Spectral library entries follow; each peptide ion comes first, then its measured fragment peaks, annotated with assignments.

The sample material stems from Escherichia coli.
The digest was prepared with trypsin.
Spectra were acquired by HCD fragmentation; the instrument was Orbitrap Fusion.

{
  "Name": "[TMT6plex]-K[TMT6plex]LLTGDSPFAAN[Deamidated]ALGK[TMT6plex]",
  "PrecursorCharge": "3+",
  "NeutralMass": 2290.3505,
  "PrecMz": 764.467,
  "ions": {"1173.733": [181, "b7"], "1118.645": [59, "y9"], "1086.701": [221, "b6"], "1067.124": 159, "1021.591": [71, "y8"], "928.570": 76, "874.525": [148, "y7"], "837.983": [193, "b12(2+)"], "813.607": [64, "b3"], "803.488": [304, "y6"], "780.468": [114, "b11(2+)"], "758.460": [57, "p-H2O(3+)"], "744.950": [377, "b10(2+)"], "732.450": [385, "y5"], "730.952": 68, "709.432": [496, "b9(2+)"], "700.522": [54, "b2"], "695.434": 202, "635.897": [208, "b8(2+)"], "626.892": [117, "b8-H2O(2+)"], "620.892": 53, "617.423": [417, "y4"], "604.897": 145, "587.371": [473, "b7(2+)"], "578.366": [210, "b7-H2O(2+)"], "573.373": 124, "572.366": 53, "546.386": [336, "y3"], "543.855": [1000, "b6(2+)"], "457.831": [95, "b4(2+)"], "433.303": [419, "y2"], "407.307": [126, "b3(2+)"], "376.281": [115, "y1"], "350.765": [64, "b2(2+)"], "316.165": 80, "245.128": 84, "230.176": 238, "217.133": 91, "181.612": 157, "181.605": 86}
}
Confidence: near certain

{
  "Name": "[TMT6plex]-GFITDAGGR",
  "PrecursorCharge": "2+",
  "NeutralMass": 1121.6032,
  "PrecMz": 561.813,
  "ions": {"966.514": 52, "964.577": 58, "964.482": 1000, "948.504": [50, "b8"], "947.457": 93, "946.472": 27, "893.446": 105, "891.482": [88, "b7"], "836.425": [52, "y8"], "834.461": [87, "b6"], "763.424": [771, "b5"], "745.414": [23, "b5-H2O"], "691.440": 44, "689.357": [55, "y7"], "648.398": [75, "b4"], "576.273": [57, "y6"], "552.807": [74, "p-H2O(2+)"], "547.350": [138, "b3"], "539.799": 63, "529.859": 31, "519.355": [48, "a3"], "475.226": [32, "y5"], "434.266": [174, "b2"], "433.303": 24, "406.271": [66, "a2"], "373.211": 35, "360.199": [946, "y4"], "343.172": [64, "y4-NH3"], "315.697": 25, "289.162": [26, "y3"], "287.198": 83, "272.135": [83, "y3-NH3"], "260.106": 23, "259.203": 25, "230.176": 162, "215.114": [65, "y2-NH3"], "188.166": 32, "175.119": [129, "y1"], "158.092": [112, "y1-NH3"], "112.087": [27, "immonium R-NH3"]}
}
Confidence: near certain

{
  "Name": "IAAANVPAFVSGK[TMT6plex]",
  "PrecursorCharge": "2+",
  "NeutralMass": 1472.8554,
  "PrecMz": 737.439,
  "ions": {"1033.629": [46, "y8"], "934.560": [1000, "y7"], "901.506": 81, "837.508": [77, "y6"], "830.469": 65, "766.471": [116, "y5"], "731.401": 85, "619.403": [131, "y4"], "540.313": [49, "b6"], "520.335": [311, "y3"], "495.292": 83, "441.245": [48, "b5"], "433.303": [128, "y2"], "427.230": 89, "424.255": 35, "424.219": [69, "b5-NH3"], "415.739": 37, "410.203": 55, "399.235": 35, "396.224": 60, "382.208": [47, "internal-ANVP"], "376.282": [79, "y1"], "356.193": [88, "internal-AANV"], "328.198": 34, "328.161": [68, "internal-AAAN"], "327.202": [51, "b4"], "316.165": [79, "internal-PAF"], "310.212": 34, "285.155": [44, "internal-ANV"], "257.124": [87, "internal-AAN"], "256.165": [113, "b3"], "230.176": 120, "214.118": [58, "internal-NV"], "186.087": [57, "internal-AN"], "185.128": [86, "b2"], "169.097": [61, "internal-PA"], "148.812": 35, "148.803": 78, "148.798": 83, "148.793": 35}
}
Confidence: near certain

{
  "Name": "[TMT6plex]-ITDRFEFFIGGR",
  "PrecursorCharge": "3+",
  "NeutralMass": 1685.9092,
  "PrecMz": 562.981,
  "ions": {"1327.642": [50, "y11-NH3"], "974.518": [113, "b6-NH3"], "972.492": [154, "y8"], "845.477": [101, "b5-NH3"], "825.424": [132, "y7"], "765.914": 126, "764.898": 1000, "756.385": 159, "729.380": 92, "728.398": [78, "b10(2+)"], "699.887": [75, "b9(2+)"], "698.409": [188, "b4-NH3"], "696.382": [258, "y6"], "685.889": 78, "672.838": [93, "y11(2+)"], "643.345": [292, "b8(2+)"], "629.348": 183, "576.362": 59, "569.811": [129, "b7(2+)"], "564.800": [353, "y9(2+)"], "559.335": 225, "556.975": [72, "p-H2O(3+)"], "556.287": [51, "y9-NH3(2+)"], "555.814": 59, "549.314": [219, "y5"], "496.277": [184, "b6(2+)"], "482.279": 111, "402.245": [165, "y4"], "358.221": [180, "b4(2+)"], "343.260": 83, "315.265": 51, "289.162": [161, "y3"], "277.118": [50, "internal-FE"], "272.135": [107, "y3-NH3"], "230.176": 143, "181.612": 55, "175.119": [140, "y1"], "158.092": [121, "y1-NH3"], "157.133": 52, "120.081": [341, "immonium F"]}
}
Confidence: near certain

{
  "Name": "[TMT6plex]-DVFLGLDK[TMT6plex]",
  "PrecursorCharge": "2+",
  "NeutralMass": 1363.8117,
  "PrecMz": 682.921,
  "ions": {"1207.590": 149, "1206.696": 1000, "1135.661": 109, "1020.633": [143, "y7"], "989.554": [163, "b7"], "921.566": [170, "y6"], "901.445": 77, "900.453": 135, "890.486": 140, "885.453": 134, "803.457": 105, "774.497": [133, "y5"], "761.444": [138, "b5"], "737.444": 77, "704.423": [144, "b4"], "661.413": [219, "y4"], "653.687": 287, "653.352": 300, "647.680": 83, "647.348": 125, "643.683": 107, "643.348": 180, "633.385": 157, "628.392": 117, "591.339": [245, "b3"], "529.323": 190, "491.309": [89, "y2"], "475.349": 228, "458.287": 90, "444.271": [222, "b2"], "416.276": [122, "a2"], "376.281": [527, "y1"], "345.203": [479, "b1"], "274.118": 145, "273.218": 97, "230.176": 685, "181.612": 215, "181.605": 109, "176.166": 133, "120.080": [79, "immonium F"]}
}
Confidence: near certain

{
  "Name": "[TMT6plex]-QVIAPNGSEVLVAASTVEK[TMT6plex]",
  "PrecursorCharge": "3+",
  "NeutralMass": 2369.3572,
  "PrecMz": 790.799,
  "ions": {"1224.683": [110, "b10"], "1125.614": [266, "b9"], "1033.614": [78, "y8"], "996.572": [45, "b8"], "978.561": [49, "b8-H2O"], "934.545": [172, "y7"], "909.540": [92, "b7"], "863.509": [191, "y6"], "852.519": [70, "b6"], "792.472": [238, "y5"], "756.450": 57, "705.440": [146, "y4"], "641.424": [1000, "b4"], "613.347": 164, "612.845": 155, "604.392": [196, "y3"], "570.387": [350, "b3"], "563.311": 129, "554.306": 280, "545.799": 59, "545.301": 57, "538.225": 48, "505.324": [466, "y2"], "498.790": 81, "489.785": 165, "485.199": [95, "internal-PNGSE"], "467.188": 141, "457.303": [143, "b2"], "455.274": 233, "376.282": [344, "y1"], "358.235": [63, "b1"], "338.146": 126, "321.119": 59, "269.124": [96, "internal-PNG"], "230.176": 289, "213.159": [50, "internal-VI"], "212.103": [72, "internal-PN"], "199.071": 62, "148.803": 69, "148.798": 75}
}
Confidence: near certain